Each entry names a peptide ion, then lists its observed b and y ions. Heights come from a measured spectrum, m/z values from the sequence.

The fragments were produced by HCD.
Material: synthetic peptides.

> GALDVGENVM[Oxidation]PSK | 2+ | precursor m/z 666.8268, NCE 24
(129.0659,0.086) <b(2)> | (147.1128,0.092) <y(1)>
(234.1448,0.025) <y(2)> | (242.1499,0.242) <b(3)>
(331.1976,0.760) <y(3)> | (357.1768,0.467) <b(4)>
(456.2453,0.449) <b(5)> | (478.2330,0.184) <y(4)>
(488.7420,0.066) <y(9)^2> | (513.2667,0.057) <b(6)>
(546.2555,0.043) <y(10)^2> | (577.3014,0.071) <y(5)>
(602.7975,0.192) <y(11)^2> | (638.3161,0.028) <y(12)^2>
(642.3093,0.089) <b(7)> | (691.3444,0.140) <y(6)>
(756.3522,0.059) <b(8)> | (820.3869,0.141) <y(7)>
(855.4207,0.089) <b(9)> | (877.4084,1.000) <y(8)>
(976.4768,0.251) <y(9)> | (1002.4561,0.160) <b(10)>
(1091.5038,0.212) <y(10)>

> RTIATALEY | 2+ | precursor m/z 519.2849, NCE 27
(182.0812,0.619) <y(1)> | (307.6847,0.063) <b(6)^2>
(311.1237,0.083) <y(2)> | (364.2267,0.048) <b(7)^2>
(371.2401,0.015) <b(3)> | (424.2078,0.011) <y(3)>
(428.7480,0.015) <b(8)^2> | (442.2773,0.032) <b(4)>
(495.2449,0.006) <y(4)> | (543.3250,0.101) <b(5)>
(614.3621,0.718) <b(6)> | (727.4461,0.937) <b(7)>
(856.4887,1.000) <b(8)>

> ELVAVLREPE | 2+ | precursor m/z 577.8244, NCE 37
(148.0604,0.044) <y(1)> | (243.1339,0.569) <b(2)>
(245.1132,0.269) <y(2)> | (342.2024,0.123) <b(3)>
(371.7083,0.013) <y(6)^2> | (374.1558,0.010) <y(3)>
(413.2395,0.061) <b(4)> | (530.2569,0.213) <y(4)>
(643.3409,0.667) <y(5)> | (742.4094,0.517) <y(6)>
(781.4930,0.038) <b(7)> | (813.4465,1.000) <y(7)>
(910.5356,0.025) <b(8)> | (912.5149,0.438) <y(8)>
(1025.5990,0.008) <y(9)>

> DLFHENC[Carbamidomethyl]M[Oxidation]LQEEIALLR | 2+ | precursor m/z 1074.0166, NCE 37
(175.1190,1.000) <y(1)> | (229.1183,0.246) <b(2)>
(472.3242,0.233) <y(4)> | (513.2456,0.602) <b(4)>
(585.4083,0.244) <y(5)> | (642.2882,0.459) <b(5)>
(756.3311,0.191) <b(6)> | (843.4935,0.204) <y(7)>
(971.5520,0.279) <y(8)> | (1084.6361,0.248) <y(9)>

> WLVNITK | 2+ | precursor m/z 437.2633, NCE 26
(147.1128,0.296) <y(1)> | (248.1605,0.284) <y(2)>
(300.1707,0.301) <b(2)> | (475.2875,0.228) <y(4)>
(574.3559,1.000) <y(5)> | (687.4399,0.874) <y(6)>

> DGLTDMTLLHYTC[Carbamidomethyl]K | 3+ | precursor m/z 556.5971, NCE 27
(147.1128,0.015) <y(1)> | (173.0557,0.053) <b(2)>
(286.1397,0.088) <b(3)> | (307.1435,0.023) <y(2)>
(354.6603,0.017) <y(5)^2> | (387.1874,0.032) <b(4)>
(408.1911,0.023) <y(3)> | (411.2024,0.011) <y(6)^2>
(467.7444,0.023) <y(7)^2> | (502.2144,0.004) <b(5)>
(518.2682,0.075) <y(8)^2> | (571.2545,0.053) <y(4)>
(583.7885,0.180) <y(9)^2> | (641.3019,0.313) <y(10)^2>
(691.8258,1.000) <y(11)^2> | (708.3134,0.103) <y(5)>
(748.3678,0.075) <y(12)^2> | (776.8785,0.014) <y(13)^2>
(821.3975,0.078) <y(6)> | (934.4815,0.035) <y(7)>
(1035.5292,0.038) <y(8)> | (1166.5697,0.017) <y(9)>
(1281.5966,0.005) <y(10)>

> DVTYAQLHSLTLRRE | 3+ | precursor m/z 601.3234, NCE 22
(148.0604,0.009) <y(1)> | (215.1026,0.523) <b(2)>
(316.1503,0.238) <b(3)> | (337.7008,0.004) <y(5)^2>
(394.2429,0.006) <y(6)^2> | (437.7589,0.030) <y(7)^2>
(479.2137,0.022) <b(4)> | (506.2883,0.078) <y(8)^2>
(550.2507,0.029) <b(5)> | (562.8304,0.076) <y(9)^2>
(626.8597,0.174) <y(10)^2> | (662.3782,0.406) <y(11)^2>
(743.9099,0.392) <y(12)^2> | (791.3934,0.004) <b(7)>
(794.4337,1.000) <y(13)^2> | (928.4523,0.003) <b(8)>

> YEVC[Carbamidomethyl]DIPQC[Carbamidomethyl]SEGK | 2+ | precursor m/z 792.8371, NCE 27
(147.1128,0.006) <y(1)> | (204.1343,0.037) <y(2)>
(293.1132,0.367) <b(2)> | (333.1768,0.017) <y(3)>
(392.1816,0.094) <b(3)> | (420.2089,0.046) <y(4)>
(552.2123,0.033) <b(4)> | (580.2396,0.061) <y(5)>
(597.2499,0.038) <y(10)^2> | (646.7841,0.113) <y(11)^2>
(667.2392,0.110) <b(5)> | (708.2981,0.018) <y(6)>
(780.3232,0.121) <b(6)> | (805.3509,1.000) <y(7)>
(918.4349,0.120) <y(8)> | (1033.4619,0.172) <y(9)>
(1165.4652,0.006) <b(9)> | (1193.4926,0.243) <y(10)>
(1292.5609,0.123) <y(11)>